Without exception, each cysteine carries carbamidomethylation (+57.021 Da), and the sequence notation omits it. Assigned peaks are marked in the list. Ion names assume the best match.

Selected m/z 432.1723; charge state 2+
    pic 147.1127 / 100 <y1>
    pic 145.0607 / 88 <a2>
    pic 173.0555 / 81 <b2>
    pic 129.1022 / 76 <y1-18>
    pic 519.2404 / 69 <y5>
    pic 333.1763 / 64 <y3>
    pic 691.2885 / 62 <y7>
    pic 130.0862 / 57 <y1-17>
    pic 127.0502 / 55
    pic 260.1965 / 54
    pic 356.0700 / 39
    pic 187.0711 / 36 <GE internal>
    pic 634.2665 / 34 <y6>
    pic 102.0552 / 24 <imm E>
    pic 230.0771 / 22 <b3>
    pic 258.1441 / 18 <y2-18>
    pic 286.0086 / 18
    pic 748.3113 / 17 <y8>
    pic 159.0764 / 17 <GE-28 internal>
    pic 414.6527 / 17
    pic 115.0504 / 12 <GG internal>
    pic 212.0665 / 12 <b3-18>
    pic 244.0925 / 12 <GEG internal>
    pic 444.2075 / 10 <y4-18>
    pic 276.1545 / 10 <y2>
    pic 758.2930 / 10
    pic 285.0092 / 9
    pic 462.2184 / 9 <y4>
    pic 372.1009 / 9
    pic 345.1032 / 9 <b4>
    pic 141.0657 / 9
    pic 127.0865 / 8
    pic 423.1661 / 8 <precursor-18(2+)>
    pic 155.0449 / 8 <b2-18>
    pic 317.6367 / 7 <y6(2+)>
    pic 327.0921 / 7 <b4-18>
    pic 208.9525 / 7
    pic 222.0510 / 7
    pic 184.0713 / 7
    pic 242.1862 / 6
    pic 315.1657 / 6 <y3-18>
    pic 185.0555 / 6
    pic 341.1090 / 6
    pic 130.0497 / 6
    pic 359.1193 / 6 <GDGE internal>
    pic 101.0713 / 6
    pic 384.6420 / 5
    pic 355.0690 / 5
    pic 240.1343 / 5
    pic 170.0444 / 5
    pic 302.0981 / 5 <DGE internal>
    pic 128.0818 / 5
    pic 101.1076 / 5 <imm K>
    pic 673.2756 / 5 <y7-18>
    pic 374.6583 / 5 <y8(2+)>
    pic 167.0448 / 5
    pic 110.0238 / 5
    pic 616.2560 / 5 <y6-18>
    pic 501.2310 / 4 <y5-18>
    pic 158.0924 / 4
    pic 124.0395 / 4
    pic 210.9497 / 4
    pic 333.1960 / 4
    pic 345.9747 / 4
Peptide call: DGGDGEGEK
Est. probability: 99%
Mods: none | Formula: C32H50N10O18 | Monoisotopic mass: 862.3305 Da | Explained intensity: 73% | Protein match: Bm7903 (Bm7903, A0A4E9FTR6) | Position in protein: 90-98 | Residues the ladder does not order: none

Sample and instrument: The sample was sourced from Brugia malayi. Recorded for this sample: material: whole worms; time: adult male; treatment: PNGase F deglycosylation in 18O water; extract: total tryptic peptides (no enrichment). The digestion used trypsin. MS/MS acquired on Q Exactive.